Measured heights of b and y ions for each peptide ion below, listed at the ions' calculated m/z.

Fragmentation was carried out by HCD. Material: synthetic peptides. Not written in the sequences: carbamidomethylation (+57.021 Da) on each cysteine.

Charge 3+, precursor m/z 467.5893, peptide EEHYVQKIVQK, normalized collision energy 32
147.113 = 100 "y1"
244.166 = 15 "y4++"
275.171 = 48 "y2"
374.240 = 73 "y3"
396.151 = 37 "b3"
487.324 = 78 "y4"
503.308 = 39 "y8++"
559.215 = 21 "b4"
571.838 = 35 "y9++"
615.419 = 42 "y5"
658.283 = 42 "b5"

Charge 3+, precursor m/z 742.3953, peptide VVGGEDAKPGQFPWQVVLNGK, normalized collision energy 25
147.113 = 2 "y1"
199.144 = 100 "b2"
204.134 = 20 "y2"
256.166 = 10 "b3"
313.187 = 3 "b4"
318.177 = 1 "y3"
431.261 = 1 "y4"
442.230 = 4 "b5"
519.764 = 2 "b11++"
520.798 = 6 "y9++"
530.330 = 1 "y5"
557.257 = 2 "b6"
593.299 = 6 "b12++"
594.332 = 1 "y10++"
628.294 = 3 "b7"
641.825 = 2 "b13++"
734.865 = 2 "b14++"
756.389 = 4 "b8"
798.894 = 3 "b15++"
834.965 = 2 "y15++"
848.428 = 2 "b16++"
892.478 = 2 "y16++"
897.962 = 1 "b17++"
985.510 = 2 "y18++"
1014.021 = 15 "y19++"
1038.521 = 3 "b11"
1040.589 = 3 "y9"
1185.590 = 7 "b12"
1468.722 = 1 "b14"
1469.790 = 1 "y13"
1596.781 = 1 "b15"

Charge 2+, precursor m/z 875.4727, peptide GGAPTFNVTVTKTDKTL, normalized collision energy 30
186.087 = 9 "b3"
233.150 = 11 "y2"
361.245 = 15 "y3"
476.271 = 7 "y4"
577.319 = 13 "y5"
683.882 = 9 "y12++"
705.414 = 13 "y6"
744.367 = 12 "b8"
759.402 = 14 "b15++"
782.933 = 100 "y14++"
806.462 = 45 "y7"
809.925 = 30 "b16++"
818.451 = 11 "y15++"
905.530 = 23 "y8"
1006.578 = 75 "y9"
1105.646 = 26 "y10"
1219.689 = 47 "y11"
1366.758 = 17 "y12"
1467.805 = 11 "y13"

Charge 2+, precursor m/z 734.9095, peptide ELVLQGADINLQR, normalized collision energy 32
175.119 = 8 "y1"
243.134 = 71 "b2"
303.178 = 6 "y2"
342.202 = 37 "b3"
416.262 = 4 "y3"
455.286 = 5 "b4"
507.770 = 3 "y9++"
530.305 = 12 "y4"
564.312 = 1 "y10++"
583.345 = 1 "b5"
640.366 = 1 "b6"
643.389 = 25 "y5"
758.416 = 17 "y6"
826.430 = 1 "b8"
829.453 = 13 "y7"
886.474 = 100 "y8"
1014.533 = 45 "y9"
1127.617 = 39 "y10"
1226.685 = 7 "y11"

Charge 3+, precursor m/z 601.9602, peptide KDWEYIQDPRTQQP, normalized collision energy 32
116.071 = 100 "y1"
244.129 = 8 "y2"
430.208 = 6 "b3"
559.251 = 19 "b4"
666.323 = 2 "b10++"
716.846 = 2 "b11++"
722.314 = 47 "b5"
726.389 = 26 "y6"
780.876 = 13 "y12++"
835.398 = 20 "b6"
841.416 = 3 "y7"
844.905 = 9 "b13++"
963.457 = 3 "b7"
969.475 = 2 "y8"
1078.484 = 21 "b8"

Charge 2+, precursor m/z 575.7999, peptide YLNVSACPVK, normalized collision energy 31
147.113 = 5 "y1"
246.181 = 1 "y2"
277.155 = 25 "b2"
343.234 = 28 "y3"
391.198 = 23 "b3"
490.266 = 1 "b4"
503.265 = 9 "y4"
574.302 = 13 "y5"
661.334 = 65 "y6"
760.402 = 27 "y7"
874.445 = 100 "y8"
987.529 = 12 "y9"

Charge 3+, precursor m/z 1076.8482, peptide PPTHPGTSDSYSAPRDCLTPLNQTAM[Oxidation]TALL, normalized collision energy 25
245.186 = 15 "y2"
417.271 = 4 "y4"
433.219 = 12 "b4"
564.306 = 3 "y5"
635.343 = 2 "y6"
649.786 = 3 "b13++"
736.391 = 3 "y7"
776.363 = 2 "b15++"
864.450 = 3 "y8"
890.400 = 8 "b9"
913.892 = 4 "b17++"
970.434 = 18 "b18++"
1020.958 = 100 "b19++"
1126.026 = 17 "b21++"
1183.047 = 14 "b22++"
1188.629 = 18 "y11"
1247.077 = 14 "b23++"
1297.601 = 9 "b24++"
1298.565 = 19 "b13"
1333.119 = 19 "b25++"
1406.637 = 4 "b26++"

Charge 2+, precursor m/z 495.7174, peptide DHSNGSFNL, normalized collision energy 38
132.102 = 29 "y1"
246.145 = 9 "y2"
253.093 = 100 "b2"
340.125 = 27 "b3"
454.168 = 11 "b4"
511.190 = 27 "b5"
598.222 = 32 "b6"
745.290 = 8 "b7"

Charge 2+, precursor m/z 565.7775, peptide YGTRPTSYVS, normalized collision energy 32
106.050 = 3 "y1"
205.118 = 11 "y2"
221.092 = 2 "b2"
322.140 = 1 "b3"
338.674 = 1 "b6++"
382.190 = 3 "b7++"
455.214 = 2 "y4"
463.722 = 11 "b8++"
478.241 = 5 "b4"
513.256 = 2 "b9++"
676.341 = 2 "b6"
763.373 = 29 "b7"
809.415 = 1 "y7"
910.463 = 2 "y8"
926.437 = 100 "b8"
967.484 = 3 "y9"
1025.505 = 7 "b9"

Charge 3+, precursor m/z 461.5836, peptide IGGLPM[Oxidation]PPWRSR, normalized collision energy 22
171.113 = 8 "b2"
175.119 = 1 "y1"
228.134 = 8 "b3"
341.218 = 4 "b4"
399.722 = 1 "y6++"
473.240 = 1 "y7++"
521.766 = 58 "y8++"
578.308 = 2 "y9++"
585.307 = 1 "b6"
604.331 = 2 "y4"
606.819 = 34 "y10++"
635.330 = 100 "y11++"
798.437 = 1 "y6"